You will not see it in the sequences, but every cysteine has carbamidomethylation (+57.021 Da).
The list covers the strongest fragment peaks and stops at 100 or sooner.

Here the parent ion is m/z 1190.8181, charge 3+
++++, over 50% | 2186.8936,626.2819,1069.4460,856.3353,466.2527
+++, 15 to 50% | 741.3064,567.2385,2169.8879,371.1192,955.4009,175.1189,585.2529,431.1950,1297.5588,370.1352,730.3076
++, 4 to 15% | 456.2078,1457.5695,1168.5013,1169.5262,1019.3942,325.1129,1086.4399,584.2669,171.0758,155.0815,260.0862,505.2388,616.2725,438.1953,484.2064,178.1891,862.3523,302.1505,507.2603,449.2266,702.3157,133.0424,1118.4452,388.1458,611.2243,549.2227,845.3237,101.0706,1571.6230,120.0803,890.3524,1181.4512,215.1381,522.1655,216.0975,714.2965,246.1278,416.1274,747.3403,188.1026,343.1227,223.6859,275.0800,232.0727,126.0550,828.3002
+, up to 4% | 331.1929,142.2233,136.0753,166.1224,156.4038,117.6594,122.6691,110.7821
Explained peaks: y1 = 175.12 | y4 = 466.25 | y5 = 626.28 | y6 = 741.31 | y7 = 856.34 | y8 = 955.40 | y9 = 1069.45 | y11 = 1297.56 | y13 = 1571.62 | y19 = 2186.89 | b2 = 216.10 | b4 = 388.15 | y4-NH3 = 449.23 | y19-NH3 = 2169.89 | b4-H2O = 370.14 | b4-NH3 = 371.12 | b5-NH3 = 484.21 | b6-H2O = 584.27 | b6-NH3 = 585.25 | b8-H2O = 862.35 | a1 = 101.07 | a2 = 188.10 | int PG = 155.08 | int LT = 215.14 | int CA = 232.07 | int SGD = 260.09 | int NC = 275.08 | int PGF = 302.15 | int PGFE = 431.20 | int PGFEGQ = 616.27 | immonium F = 120.08 | immonium C(cam) = 133.04 | immonium Y = 136.08
Ranking: {"QSGDLTYDCACLPGFEGQNCEVNVDDCPGHR": "probable"}
Modified residues: only the fixed ones
Intensity explained: 72%
Backbone bonds with an ion: 12 of 30
Observed mass: 3569.432 Da

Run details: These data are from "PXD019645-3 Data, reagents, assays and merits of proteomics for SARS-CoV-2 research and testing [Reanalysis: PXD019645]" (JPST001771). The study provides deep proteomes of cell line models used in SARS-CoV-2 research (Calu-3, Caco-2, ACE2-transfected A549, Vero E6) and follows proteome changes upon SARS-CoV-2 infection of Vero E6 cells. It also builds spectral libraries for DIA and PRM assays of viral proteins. Sample details: material: cells. The protease here was trypsin. Data were collected on Orbitrap Fusion Lumos.